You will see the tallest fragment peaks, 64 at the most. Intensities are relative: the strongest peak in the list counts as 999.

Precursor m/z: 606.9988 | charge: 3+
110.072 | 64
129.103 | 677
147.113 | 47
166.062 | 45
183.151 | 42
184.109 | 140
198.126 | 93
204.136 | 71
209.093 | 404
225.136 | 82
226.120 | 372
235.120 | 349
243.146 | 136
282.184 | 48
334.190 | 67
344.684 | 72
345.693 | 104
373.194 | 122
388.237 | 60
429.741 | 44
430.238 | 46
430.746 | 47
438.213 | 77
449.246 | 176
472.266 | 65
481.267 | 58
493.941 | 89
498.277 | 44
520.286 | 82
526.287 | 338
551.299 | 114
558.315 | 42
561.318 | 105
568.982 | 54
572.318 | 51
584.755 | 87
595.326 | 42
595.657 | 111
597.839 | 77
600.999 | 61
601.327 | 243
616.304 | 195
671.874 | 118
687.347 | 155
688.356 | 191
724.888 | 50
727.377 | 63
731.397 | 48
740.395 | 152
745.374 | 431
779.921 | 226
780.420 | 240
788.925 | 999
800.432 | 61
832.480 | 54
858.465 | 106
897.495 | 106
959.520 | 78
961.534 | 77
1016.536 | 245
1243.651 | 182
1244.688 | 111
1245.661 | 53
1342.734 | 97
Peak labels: 147.113 [y1 +K], 204.136 [y2 +G], 438.213 [y4 +D[Dehydrated]H], 551.299 [y5 +I], 688.356 [y6 +H], 344.684 [y6^2], 745.374 [y7 +G], 373.194 [y7^2], 858.465 [y8 +I], 429.741 [y8^2], 959.520 [y9 +T], 1016.536 [y10 +G], 1243.651 [y12 +NI], 1342.734 [y13 +V], 671.874 [y13^2], 740.395 [y14^2 +H], 788.925 [y15^2 +P], 526.287 [y15^3], 568.982 [y16^3 +K], 243.146 [b2 +NK], 345.693 [b6^2], 430.746 [b8^2 +IG], 961.534 [b9 +T], 481.267 [b9^2], 129.103 [y1-H2O], 727.377 [y7-H2O], 779.921 [y15-H2O^2], 780.420 [y15-NH3^2], 225.136 [b2-H2O], 226.120 [b2-NH3], 558.315 [b5-H2O], 472.266 [b9-H2O^2], 731.397 [b14-NH3^2], 600.999 [precursor-H2O^3], 601.327 [precursor-NH3^3], 235.120 [internal PH], 334.190 [internal PHV], 561.318 [internal PHVNI], 110.072 [imm. H]
Proposed sequence: NKPHVNIGTIGHID[Dehydrated]HGK
Probability correct: 0.85
Close rivals: -
Mods: dehydration on D14; Share of listed intensity explained: 73%; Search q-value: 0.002; Protein: Elongation factor Tu (tuf, A0A4P6HN18)

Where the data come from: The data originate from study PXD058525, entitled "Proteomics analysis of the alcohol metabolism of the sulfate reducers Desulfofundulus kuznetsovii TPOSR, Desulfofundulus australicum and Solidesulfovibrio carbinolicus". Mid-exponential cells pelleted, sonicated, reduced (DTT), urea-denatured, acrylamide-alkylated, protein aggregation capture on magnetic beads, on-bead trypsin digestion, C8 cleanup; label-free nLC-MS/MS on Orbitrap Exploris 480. Sample conditions: material: cells; genotype: wild type; treatment: electron donor: ethanol; dose: 20 mM; medium: sulfate basal medium with cobalt and vitamin B12; time: mid-exponential phase. The digestion used trypsin. For these measurements the instrument was Orbitrap Exploris 480 and fragmentation was done by HCD.